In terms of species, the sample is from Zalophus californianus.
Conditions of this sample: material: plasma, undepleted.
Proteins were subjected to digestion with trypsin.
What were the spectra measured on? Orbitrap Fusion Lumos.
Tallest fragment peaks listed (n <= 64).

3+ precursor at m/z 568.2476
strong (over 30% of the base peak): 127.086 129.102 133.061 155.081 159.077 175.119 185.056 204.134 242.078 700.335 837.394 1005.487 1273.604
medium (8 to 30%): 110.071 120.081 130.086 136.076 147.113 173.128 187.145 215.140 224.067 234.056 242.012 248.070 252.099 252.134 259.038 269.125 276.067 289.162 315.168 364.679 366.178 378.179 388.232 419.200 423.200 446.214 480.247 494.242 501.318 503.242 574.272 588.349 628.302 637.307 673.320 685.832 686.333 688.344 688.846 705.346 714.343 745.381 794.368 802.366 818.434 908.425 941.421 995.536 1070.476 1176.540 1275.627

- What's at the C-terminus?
  Lysine (K).

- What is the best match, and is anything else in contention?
  DC(+57.02)GPPGNPAHGYFEGK
Chance of being right: 0.99

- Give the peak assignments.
  147.113 y1
204.134 y2
480.247 y4
700.335 y6
837.394 y7
419.200 y7++
908.425 y8
1005.487 y9
503.242 y9++
1176.540 y11
1273.604 y12
637.307 y12++
685.832 y13++
714.343 y14++
794.368 y15++
276.067 b2
129.102 y1-H2O
130.086 y1-NH3
315.168 y3-H2O
494.242 y9-H2O++
628.302 y12-H2O++
705.346 y14-H2O++
248.070 a2
127.086 internal GP-CO
155.081 internal GP
252.134 internal GPP
269.125 internal PGN
366.178 internal PPGN
574.272 internal PGNPAH
110.071 immonium H
120.081 immonium F
136.076 immonium Y
686.333 y13++ M+1